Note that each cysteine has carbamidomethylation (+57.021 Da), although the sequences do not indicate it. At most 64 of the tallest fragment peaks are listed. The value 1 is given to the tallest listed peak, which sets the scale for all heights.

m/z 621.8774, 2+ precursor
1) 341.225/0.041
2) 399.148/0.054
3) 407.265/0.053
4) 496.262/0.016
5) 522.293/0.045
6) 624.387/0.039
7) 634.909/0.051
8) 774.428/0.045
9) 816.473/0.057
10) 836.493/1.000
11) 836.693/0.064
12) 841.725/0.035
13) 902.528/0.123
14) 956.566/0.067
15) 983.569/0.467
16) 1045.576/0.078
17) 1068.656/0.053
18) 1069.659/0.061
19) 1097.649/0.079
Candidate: ALRPLVADFIK
Confidence: highly likely
Mods: none
Bond coverage: 4 of 10
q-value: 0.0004
From protein: NADH:ubiquinone reductase (non-electrogenic) (PDIGIT_LOCUS5317, A0A9W4UAD3)
Observed mass: 1241.740 Da
Cleavage: one end was not made by the enzyme
Order not fixed by the main ion series: A1-R3, P4-A7, I10-K11
Fragment annotation: 407.265 -> y3; 522.293 -> y4; 902.528 -> y8; 341.225 -> b3; 836.493 -> b8; 983.569 -> b9

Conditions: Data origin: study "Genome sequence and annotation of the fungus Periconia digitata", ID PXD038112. Species sampled: Periconia digitata. Experimental condition: strain: Y3 (CNCM I-4278); material: mycelium. The protease here was trypsin. Mass spectrometer: timsTOF Pro.